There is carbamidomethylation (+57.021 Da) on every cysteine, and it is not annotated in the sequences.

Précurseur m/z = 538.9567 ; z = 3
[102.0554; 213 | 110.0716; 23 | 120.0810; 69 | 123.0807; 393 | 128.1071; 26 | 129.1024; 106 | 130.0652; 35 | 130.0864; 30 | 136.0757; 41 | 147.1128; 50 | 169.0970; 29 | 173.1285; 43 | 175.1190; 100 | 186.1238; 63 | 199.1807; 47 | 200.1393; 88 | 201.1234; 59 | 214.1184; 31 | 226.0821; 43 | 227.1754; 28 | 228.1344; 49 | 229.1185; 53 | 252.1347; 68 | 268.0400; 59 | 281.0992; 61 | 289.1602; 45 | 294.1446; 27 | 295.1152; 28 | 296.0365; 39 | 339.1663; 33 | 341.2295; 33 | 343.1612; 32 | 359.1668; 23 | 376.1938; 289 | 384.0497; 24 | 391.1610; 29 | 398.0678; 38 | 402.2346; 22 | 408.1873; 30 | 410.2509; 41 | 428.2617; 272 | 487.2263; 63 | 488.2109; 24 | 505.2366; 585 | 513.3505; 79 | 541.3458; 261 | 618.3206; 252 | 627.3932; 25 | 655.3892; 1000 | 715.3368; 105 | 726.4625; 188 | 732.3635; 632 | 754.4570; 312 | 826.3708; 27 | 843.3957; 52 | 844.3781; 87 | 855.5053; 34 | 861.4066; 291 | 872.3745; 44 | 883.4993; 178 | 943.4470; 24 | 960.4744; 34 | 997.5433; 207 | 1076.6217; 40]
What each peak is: y1 175.1190, y2 289.1602, y3 376.1938, y4 505.2366, y5 618.3206, y6 732.3635, y7 861.4066, y8 960.4744, b3 341.2295, b4 428.2617, b5 541.3458, b6 655.3892, b7 754.4570, b8 883.4993, b9 997.5433, y3-NH3 359.1668, y4-H2O 487.2263, y4-NH3 488.2109, y6-NH3 715.3368, y7-H2O 843.3957, y7-NH3 844.3781, y8-NH3 943.4470, b4-H2O 410.2509, a5 513.3505, a6 627.3932, a7 726.4625, a8 855.5053, SI-CO internal 173.1285, NV-CO internal 186.1238, IN-CO internal 200.1393, SI internal 201.1234, NV internal 214.1184, IN internal 228.1344, VE internal 229.1185, NVE internal 343.1612, Imm-E 102.0554
Call: RLASINVENIESNR, 0.99
PTMs: none
Calculated monoisotopic mass: 1613.8485 Da
Error: -0.2 ppm
Share of listed intensity explained: 80%
Bond coverage: 11 of 13
Order not fixed by the main ion series: R1-A3

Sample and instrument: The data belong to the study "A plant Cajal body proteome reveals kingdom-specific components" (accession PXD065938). Organism of origin: Nicotiana benthamiana. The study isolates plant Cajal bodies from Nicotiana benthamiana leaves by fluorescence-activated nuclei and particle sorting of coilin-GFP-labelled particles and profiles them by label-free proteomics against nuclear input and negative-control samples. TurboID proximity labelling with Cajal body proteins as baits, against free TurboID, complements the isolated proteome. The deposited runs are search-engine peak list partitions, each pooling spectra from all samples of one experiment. The sample: material: leaf; extract: streptavidin-enriched biotinylated proteins; treatment: biotin labelling; method: Q Exactive HF, top7; pooled peak list. Proteolysis was carried out with trypsin. Peaks come from MaxQuant's processed lists, in which most multiply charged fragments are given as 1+.